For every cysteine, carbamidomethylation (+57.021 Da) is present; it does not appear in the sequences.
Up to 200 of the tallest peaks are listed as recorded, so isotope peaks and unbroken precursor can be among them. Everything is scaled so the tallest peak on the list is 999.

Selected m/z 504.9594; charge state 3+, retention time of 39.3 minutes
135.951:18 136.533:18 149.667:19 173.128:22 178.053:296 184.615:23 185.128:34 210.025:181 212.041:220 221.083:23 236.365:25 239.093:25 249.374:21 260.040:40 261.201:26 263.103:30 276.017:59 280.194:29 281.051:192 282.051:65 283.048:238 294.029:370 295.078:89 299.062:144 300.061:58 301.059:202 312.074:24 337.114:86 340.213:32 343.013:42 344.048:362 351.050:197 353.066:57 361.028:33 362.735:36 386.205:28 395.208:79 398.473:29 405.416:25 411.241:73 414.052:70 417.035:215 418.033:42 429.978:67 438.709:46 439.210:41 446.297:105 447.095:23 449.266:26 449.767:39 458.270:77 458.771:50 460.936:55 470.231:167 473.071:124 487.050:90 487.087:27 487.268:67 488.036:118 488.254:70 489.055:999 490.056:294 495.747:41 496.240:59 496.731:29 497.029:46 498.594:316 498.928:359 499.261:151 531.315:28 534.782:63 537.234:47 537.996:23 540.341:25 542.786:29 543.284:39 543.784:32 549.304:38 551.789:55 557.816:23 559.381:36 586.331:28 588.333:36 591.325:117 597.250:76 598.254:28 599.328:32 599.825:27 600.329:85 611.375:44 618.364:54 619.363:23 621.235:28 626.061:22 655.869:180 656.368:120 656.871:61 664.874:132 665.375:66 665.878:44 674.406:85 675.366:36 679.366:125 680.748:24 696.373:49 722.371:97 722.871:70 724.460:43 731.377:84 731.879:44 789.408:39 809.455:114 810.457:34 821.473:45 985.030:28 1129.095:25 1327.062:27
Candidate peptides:
* ALLIEAINSGAALEK [90%]
Formula: C67H117N17O22
Monoisotopic mass: 1511.8559 Da
Precursor error: +0.3 ppm
Intensity explained: 13%
Backbone bonds with an ion: 8 of 14
Protein match: Pyrimidine-nucleoside phosphorylase (pdp, Q99SC3)
Species: Staphylococcus aureus
Peak annotations:
531.315 → y5
588.333 → y6
675.366 → y7
789.408 → y8
395.208 → y8²⁺
487.268 → y10²⁺
551.789 → y11²⁺
664.874 → y13²⁺
185.128 → b2
540.341 → b5
611.375 → b6
724.460 → b7
386.205 → y8-H2O²⁺
542.786 → y11-H2O²⁺
599.328 → y12-H2O²⁺
655.869 → y13-H2O²⁺
821.473 → b8-NH3
543.284 → y11-H2O²⁺+i
543.784 → y11-H2O²⁺+2i
599.825 → y12-H2O²⁺+i
656.368 → y13-H2O²⁺+i
656.871 → y13-H2O²⁺+2i
665.375 → y13²⁺+i
665.878 → y13²⁺+2i

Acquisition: The sample was taken from Staphylococcus aureus. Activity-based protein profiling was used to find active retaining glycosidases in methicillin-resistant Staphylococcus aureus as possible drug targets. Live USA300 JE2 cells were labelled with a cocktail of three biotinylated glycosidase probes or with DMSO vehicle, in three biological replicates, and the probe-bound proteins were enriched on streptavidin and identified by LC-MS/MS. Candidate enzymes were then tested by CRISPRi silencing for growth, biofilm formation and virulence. Protein cleavage by trypsin. Measured on LTQ Orbitrap (CID).